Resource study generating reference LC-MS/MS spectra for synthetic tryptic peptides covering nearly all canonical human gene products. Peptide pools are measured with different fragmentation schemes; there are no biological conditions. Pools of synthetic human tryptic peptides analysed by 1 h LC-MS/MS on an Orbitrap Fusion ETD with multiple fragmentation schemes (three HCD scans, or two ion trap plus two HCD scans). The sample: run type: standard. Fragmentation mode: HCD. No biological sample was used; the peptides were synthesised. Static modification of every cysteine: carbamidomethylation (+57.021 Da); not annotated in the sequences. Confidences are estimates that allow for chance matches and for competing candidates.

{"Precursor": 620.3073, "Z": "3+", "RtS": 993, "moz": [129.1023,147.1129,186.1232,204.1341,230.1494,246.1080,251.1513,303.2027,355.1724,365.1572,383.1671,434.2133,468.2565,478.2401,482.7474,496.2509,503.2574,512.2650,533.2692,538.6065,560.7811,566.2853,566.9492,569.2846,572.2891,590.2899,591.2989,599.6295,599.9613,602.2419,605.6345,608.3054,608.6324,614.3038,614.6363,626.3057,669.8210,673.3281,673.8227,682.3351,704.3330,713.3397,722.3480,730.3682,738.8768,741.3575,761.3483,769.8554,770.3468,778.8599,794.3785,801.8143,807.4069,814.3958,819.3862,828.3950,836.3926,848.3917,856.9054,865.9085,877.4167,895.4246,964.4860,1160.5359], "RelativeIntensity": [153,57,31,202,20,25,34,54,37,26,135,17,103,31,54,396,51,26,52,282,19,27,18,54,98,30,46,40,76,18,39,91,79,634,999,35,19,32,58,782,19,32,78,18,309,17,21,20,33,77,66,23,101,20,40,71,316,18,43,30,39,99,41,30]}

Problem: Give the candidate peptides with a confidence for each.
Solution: SGTHLPSNTKNNSSMVGK [99%]

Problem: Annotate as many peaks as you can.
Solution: precursor-NH3^3 = 614.6363; y13^2 = 682.3351; precursor-H2O^3 = 614.3038; b5 = 496.2509; y8 = 836.3926; y14^2 = 738.8768; y15^3 = 538.6065; y2 = 204.1341; y1-H2O = 129.1023; b4 = 383.1671; a5 = 468.2565; y15^2 = 807.4069; b9 = 895.4246; y16^3 = 572.2891; y6 = 608.3054; y7 = 722.3480; b15^2 = 778.8599; b16^2 = 828.3950; b8 = 794.3785; y13-NH3^2 = 673.8227; y1 = 147.1129; y3 = 303.2027; y9^2 = 482.7474; b11^2 = 569.2846; y10^2 = 533.2692; y17^3 = 591.2989; b17^2 = 856.9054; y9 = 964.4860; b16-H2O^2 = 819.3862; b9-H2O = 877.4167; a4 = 355.1724; b12^2 = 626.3057; internal-HL = 251.1513; b15-NH3^2 = 770.3468; y13-H2O^2 = 673.3281; b14^2 = 713.3397; y2-H2O = 186.1232; b5-H2O = 478.2401; y11^2 = 590.2899; b4-H2O = 365.1572; b10^2 = 512.2650; b3 = 246.1080; internal-TK = 230.1494; b15-H2O^2 = 769.8554; b13^2 = 669.8210; y7-H2O = 704.3330; b17-NH3^2 = 848.3917; y14-NH3^2 = 730.3682